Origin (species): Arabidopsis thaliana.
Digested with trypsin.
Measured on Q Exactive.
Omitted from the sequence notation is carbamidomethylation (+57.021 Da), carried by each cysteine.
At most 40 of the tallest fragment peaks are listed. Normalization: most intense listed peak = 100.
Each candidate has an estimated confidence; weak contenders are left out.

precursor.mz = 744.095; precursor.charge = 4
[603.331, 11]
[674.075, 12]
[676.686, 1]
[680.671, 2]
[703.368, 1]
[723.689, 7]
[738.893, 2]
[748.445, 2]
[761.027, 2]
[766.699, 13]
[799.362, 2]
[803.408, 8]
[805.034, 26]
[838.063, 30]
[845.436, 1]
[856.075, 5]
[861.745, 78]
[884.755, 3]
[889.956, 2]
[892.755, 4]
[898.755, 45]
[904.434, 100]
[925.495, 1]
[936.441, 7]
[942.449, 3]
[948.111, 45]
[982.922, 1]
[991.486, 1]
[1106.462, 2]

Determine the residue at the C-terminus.
R, that is, arginine.

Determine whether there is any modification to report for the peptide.
No modifications to list.

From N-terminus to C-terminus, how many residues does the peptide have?
24 residues long.

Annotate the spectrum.
603.33 y9++
680.67 y16+++
703.37 y11++
723.69 y17+++
738.89 y12++
748.45 y6+
766.70 y18+++
803.41 y13++
805.03 y19+++
838.06 y20+++
861.75 y21+++
904.43 y22+++
942.45 y15++
948.11 y23+++

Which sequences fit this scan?
MMQAVDEERYDEAAEWRDKLGQFR
Est. probability: 0.99

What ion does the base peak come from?
The annotation at m/z 904.434 is y22+++, which stands for the last 22 residues (QAVDEERYDEAAEWRDKLGQFR), charge 3+.

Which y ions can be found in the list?
y6, y9, y11, y12, y13, y15, y16, y17, y18, y19, y20, y21, y22 and y23.